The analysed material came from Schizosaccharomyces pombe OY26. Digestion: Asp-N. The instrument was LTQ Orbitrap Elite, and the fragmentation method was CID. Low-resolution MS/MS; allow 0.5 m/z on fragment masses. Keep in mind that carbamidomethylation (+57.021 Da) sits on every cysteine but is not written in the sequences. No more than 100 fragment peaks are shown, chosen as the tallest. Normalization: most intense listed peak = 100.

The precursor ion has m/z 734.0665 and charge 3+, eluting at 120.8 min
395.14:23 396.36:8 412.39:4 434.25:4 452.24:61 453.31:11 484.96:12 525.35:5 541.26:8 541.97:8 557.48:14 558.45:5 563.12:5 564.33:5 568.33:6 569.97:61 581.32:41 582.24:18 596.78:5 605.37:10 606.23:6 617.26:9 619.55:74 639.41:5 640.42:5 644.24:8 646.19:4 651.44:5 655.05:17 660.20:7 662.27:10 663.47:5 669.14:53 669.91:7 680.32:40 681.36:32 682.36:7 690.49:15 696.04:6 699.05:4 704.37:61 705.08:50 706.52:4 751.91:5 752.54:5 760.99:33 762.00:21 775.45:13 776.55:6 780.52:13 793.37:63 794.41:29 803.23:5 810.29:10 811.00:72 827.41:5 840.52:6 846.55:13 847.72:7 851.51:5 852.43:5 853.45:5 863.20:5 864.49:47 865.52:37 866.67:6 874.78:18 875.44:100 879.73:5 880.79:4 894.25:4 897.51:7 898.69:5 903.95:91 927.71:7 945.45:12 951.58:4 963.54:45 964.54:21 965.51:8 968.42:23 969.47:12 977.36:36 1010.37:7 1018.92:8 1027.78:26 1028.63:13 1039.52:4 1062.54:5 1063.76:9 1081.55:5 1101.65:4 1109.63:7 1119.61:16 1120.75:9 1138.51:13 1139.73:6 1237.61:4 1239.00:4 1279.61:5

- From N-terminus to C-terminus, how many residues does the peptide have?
  Its length is 22 residues.

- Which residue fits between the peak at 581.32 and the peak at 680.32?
  Measured gap 99.00 versus residue mass 99.07: a match to valine (V).

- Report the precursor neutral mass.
  2199.178 Da, obtained as 3 × (m/z − 1.00728).

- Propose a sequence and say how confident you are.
  DDVKVPDAGALGVVAIVEGFTK
Match confidence: very strong

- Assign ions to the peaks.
  395.14 (y(3)), 452.24 (y(4)), 581.32 (y(5)), 680.32 (y(6)), 793.37 (y(7)), 864.49 (y(8)), 963.54 (y(9)), 1062.54 (y(10)), 1119.61 (y(11)), 617.26 (y(12)^2), 840.52 (b(8)), 897.51 (b(9)), 968.42 (b(10)), 484.96 (b(10)^2), 1081.55 (b(11)), 541.26 (b(11)^2), 1138.51 (b(12)), 569.97 (b(12)^2), 1237.61 (b(13)), 619.55 (b(13)^2), 669.14 (b(14)^2), 704.37 (b(15)^2), 760.99 (b(16)^2), 810.29 (b(17)^2), 875.44 (b(18)^2), 903.95 (b(19)^2), 977.36 (b(20)^2), 1027.78 (b(21)^2), 434.25 (y(4)-H2O), 662.27 (y(6)-H2O), 775.45 (y(7)-H2O), 945.45 (y(9)-H2O), 1101.65 (y(11)-H2O), 453.31 (y(4) 13C), 582.24 (y(5) 13C), 663.47 (y(6)-H2O 13C), 776.55 (y(7)-H2O 13C), 794.41 (y(7) 13C), 898.69 (b(9) 13C), 964.54 (y(9) 13C), 969.47 (b(10) 13C), 1120.75 (y(11) 13C)

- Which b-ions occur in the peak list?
  b8, b9, b10, b11, b12, b13, b14, b15, b16, b17, b18, b19, b20 and b21.

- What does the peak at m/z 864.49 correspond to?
  The peak at m/z 864.49 is y(8): the last 8 residues (AIVEGFTK), charge 1+.

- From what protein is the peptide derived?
  Dihydroxyacetone kinase 1 (dak1, O13902), residues 559 to 580.

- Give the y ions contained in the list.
  y3, y4, y5, y6, y7, y8, y9, y10, y11 and y12.